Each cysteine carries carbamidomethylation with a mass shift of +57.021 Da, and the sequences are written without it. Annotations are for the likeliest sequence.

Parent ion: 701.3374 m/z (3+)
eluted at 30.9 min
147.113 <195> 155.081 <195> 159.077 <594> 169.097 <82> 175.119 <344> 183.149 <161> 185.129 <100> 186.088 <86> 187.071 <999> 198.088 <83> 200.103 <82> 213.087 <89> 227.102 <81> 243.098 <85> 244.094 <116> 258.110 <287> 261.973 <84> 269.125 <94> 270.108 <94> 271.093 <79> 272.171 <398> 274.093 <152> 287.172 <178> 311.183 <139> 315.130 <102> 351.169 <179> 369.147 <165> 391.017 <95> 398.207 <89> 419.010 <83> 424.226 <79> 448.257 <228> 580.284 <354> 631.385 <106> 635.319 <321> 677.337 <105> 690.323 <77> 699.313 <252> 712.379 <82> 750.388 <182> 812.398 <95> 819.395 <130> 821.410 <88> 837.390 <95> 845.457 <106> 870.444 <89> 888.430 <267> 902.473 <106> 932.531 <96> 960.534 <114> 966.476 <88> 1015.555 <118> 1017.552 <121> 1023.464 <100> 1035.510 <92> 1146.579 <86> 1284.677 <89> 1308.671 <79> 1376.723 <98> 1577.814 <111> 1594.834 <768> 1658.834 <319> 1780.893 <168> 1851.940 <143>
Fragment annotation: 187.07 b2; 1594.83 y16-CH4SO; 159.08 a2; 580.28 PGRPGD internal; 635.32 y6-CH4SO; 1658.83 y16; 258.11 b3; 699.31 y6; 147.11 y1; 351.17 y3; 287.17 y3-CH4SO; 1780.89 y18-CH4SO; 1851.94 y19-CH4SO; 311.18 PGR internal; 1015.56 y10-CH4SO; 845.46 y8-CH4SO; 902.47 y9-CH4SO; 315.13 b4; 812.40 y7; 270.11 PGD internal; 966.48 y9; 821.41 y16-NH3++
Sequences that fit:
1) GEAGEPGRPGDLGPIGYQGM(ox)K, 0.99
Chemical formula: C89H140N26O31S; Theoretical neutral mass: 2100.9899 Da; Precursor mass error: +0.2 ppm; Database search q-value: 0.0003; Protein match: Collagen type VI alpha 1 chain (COL6A1, A0A8P0TU51); Position in protein: 436-456

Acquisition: Species: Canis lupus familiaris. Digestion enzyme: trypsin. The data come from Q Exactive Plus.